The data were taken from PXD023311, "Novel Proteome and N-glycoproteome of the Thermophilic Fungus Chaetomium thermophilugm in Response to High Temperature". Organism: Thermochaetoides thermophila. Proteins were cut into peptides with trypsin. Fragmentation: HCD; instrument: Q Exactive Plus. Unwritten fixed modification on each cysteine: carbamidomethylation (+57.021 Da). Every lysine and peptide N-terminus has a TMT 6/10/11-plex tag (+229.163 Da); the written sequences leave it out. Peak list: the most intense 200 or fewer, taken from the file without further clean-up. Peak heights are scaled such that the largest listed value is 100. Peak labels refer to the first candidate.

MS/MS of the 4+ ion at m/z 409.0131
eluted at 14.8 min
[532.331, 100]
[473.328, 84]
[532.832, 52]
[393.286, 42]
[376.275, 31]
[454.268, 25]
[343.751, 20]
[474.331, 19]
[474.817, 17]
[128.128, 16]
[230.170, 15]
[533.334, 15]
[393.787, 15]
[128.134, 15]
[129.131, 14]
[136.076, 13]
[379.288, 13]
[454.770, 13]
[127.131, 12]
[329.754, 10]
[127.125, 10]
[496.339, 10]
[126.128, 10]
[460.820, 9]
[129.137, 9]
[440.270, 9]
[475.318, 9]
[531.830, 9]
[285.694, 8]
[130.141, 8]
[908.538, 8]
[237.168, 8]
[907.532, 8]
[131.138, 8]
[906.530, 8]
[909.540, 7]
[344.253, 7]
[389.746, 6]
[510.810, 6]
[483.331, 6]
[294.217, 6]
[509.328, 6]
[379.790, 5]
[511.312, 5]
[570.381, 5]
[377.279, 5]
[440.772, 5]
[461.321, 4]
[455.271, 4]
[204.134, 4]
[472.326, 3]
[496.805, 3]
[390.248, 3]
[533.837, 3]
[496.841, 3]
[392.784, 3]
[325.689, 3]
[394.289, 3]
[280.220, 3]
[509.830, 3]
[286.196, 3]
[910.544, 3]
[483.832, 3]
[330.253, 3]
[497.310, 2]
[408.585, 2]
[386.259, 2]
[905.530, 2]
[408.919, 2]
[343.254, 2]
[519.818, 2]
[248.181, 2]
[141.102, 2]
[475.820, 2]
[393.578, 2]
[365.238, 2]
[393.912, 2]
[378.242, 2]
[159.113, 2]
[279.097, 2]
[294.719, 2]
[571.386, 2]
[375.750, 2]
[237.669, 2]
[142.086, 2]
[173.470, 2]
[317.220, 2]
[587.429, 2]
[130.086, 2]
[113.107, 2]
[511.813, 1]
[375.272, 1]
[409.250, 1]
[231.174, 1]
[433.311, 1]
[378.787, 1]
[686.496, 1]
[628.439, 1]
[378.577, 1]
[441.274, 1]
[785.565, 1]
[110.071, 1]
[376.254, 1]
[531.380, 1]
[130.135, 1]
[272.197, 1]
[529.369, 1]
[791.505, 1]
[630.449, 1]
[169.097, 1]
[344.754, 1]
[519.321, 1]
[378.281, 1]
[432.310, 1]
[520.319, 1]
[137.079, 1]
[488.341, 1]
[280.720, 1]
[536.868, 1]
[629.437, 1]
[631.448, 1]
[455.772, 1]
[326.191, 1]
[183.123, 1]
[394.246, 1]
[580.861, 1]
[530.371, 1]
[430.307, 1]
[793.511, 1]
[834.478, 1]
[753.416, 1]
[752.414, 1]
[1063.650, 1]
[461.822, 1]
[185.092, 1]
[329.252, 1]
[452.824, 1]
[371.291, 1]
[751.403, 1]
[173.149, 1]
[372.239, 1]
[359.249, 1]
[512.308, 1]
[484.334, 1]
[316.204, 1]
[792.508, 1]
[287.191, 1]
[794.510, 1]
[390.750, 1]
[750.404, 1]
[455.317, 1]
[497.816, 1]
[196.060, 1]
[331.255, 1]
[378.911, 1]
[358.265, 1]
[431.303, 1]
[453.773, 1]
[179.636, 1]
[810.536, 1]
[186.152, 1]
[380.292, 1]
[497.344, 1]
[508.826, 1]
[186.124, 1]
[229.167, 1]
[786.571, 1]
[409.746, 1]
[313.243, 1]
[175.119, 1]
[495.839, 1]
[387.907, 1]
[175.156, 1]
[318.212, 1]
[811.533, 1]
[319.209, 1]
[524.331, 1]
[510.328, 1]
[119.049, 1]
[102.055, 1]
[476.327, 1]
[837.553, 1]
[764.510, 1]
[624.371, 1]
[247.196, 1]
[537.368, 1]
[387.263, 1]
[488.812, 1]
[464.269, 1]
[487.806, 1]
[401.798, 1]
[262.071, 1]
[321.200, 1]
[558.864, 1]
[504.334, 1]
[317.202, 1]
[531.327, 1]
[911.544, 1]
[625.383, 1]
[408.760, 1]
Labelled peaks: 376.275 y1 | 473.328 y2 | 237.168 y2²⁺ | 570.381 y3 | 285.694 y3²⁺ | 587.429 b1 | 294.217 b1²⁺ | 686.496 b2 | 343.751 b2²⁺ | 785.565 b3 | 393.286 b3²⁺ | 474.817 b4²⁺ | 1063.650 b5 | 532.331 b5²⁺ | 580.861 b6²⁺ | 358.265 y1-H2O | 359.249 y1-NH3 | 455.317 y2-H2O | 279.097 internal YD | 136.076 imm. Y | 230.170 tag ion | 126.128 reporter | 127.125 reporter | 127.131 reporter | 128.128 reporter | 128.134 reporter | 129.131 reporter | 129.137 reporter | 130.135 reporter | 130.141 reporter | 131.138 reporter | 137.079 imm. Y iso1 | 231.174 tag ion iso1 | 237.669 y2²⁺ iso1 | 286.196 y3²⁺ iso1 | 294.719 b1²⁺ iso1 | 344.253 b2²⁺ iso1 | 344.754 b2²⁺ iso2 | 377.279 y1 iso1 | 378.281 y1 iso2 | 393.787 b3²⁺ iso1 | 394.289 b3²⁺ iso2 | 474.331 y2 iso1 | 475.318 b4²⁺ iso1 | 475.820 b4²⁺ iso2 | 476.327 b4²⁺ iso3 | 532.832 b5²⁺ iso1 | 533.334 b5²⁺ iso2 | 533.837 b5²⁺ iso3 | 571.386 y3 iso1 | 786.571 b3 iso1
Top hit: KVVYDPPK
Probability: 99%
Alternatives: n/a
PTMs: only the fixed ones | Calculated mass: 1632.0219 Da | Mass error: +0.8 ppm | Bonds covered: 7 of 7 | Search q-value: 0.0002 | Protein: quinol--cytochrome-c reductase (CTHT_0059510, G0SES2) | Residues: 309-316 | Organism: Chaetomium thermophilum